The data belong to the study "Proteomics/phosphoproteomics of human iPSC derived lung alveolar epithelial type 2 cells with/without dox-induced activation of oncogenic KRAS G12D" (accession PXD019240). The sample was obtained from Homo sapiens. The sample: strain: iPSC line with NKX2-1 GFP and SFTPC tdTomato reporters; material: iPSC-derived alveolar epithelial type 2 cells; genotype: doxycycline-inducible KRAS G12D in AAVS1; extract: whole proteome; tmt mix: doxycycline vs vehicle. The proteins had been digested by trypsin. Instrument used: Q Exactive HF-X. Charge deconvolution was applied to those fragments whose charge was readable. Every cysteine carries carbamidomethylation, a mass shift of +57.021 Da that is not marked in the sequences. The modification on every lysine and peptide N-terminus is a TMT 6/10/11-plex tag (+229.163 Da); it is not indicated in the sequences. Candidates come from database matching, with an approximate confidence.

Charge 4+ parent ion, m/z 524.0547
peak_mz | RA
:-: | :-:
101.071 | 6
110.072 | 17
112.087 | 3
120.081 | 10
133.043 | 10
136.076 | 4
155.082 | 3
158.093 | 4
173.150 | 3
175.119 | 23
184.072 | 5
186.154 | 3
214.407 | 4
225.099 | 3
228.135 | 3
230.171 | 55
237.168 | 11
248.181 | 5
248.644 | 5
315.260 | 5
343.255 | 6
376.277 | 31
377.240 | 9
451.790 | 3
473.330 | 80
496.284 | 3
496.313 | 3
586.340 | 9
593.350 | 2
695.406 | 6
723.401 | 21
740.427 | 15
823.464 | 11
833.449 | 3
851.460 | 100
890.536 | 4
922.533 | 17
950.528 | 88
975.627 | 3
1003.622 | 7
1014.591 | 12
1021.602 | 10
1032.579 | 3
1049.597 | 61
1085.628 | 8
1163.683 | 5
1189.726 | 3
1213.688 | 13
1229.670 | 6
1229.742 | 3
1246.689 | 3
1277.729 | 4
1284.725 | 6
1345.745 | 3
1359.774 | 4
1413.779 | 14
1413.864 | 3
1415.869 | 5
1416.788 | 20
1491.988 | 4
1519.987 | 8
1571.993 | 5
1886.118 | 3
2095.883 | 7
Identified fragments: imm Q 101.071; imm H 110.072; imm C(cam) 133.043; QV internal 228.135; intact tag 230.171; y(2)++ 237.168; a(1)+ 315.260; b(1)+ 343.255; y(1)+ 376.277; y(2)+ 473.330; b(3)+ 586.340; a(4)+ 695.406; b(4)+ 723.401; a(5)+ 823.464; b(5)-H2O+ 833.449; b(5)+ 851.460; a(6)+ 922.533; b(6)+ 950.528; a(7)+ 1021.602; b(7)-NH3+ 1032.579; b(7)+ 1049.597
Likeliest peptide: IQDHQVVINCAIPK (0.99)
Chemical formula: C87[13C]8H159N23[15N]2O25S
Error: +1.3 ppm
Share of listed intensity explained: 68%
Bond coverage: 8 of 13
Protein: Protein enabled homolog (ENAH, Q8N8S7)
Order taken from the database: Q2-D3, I8-I12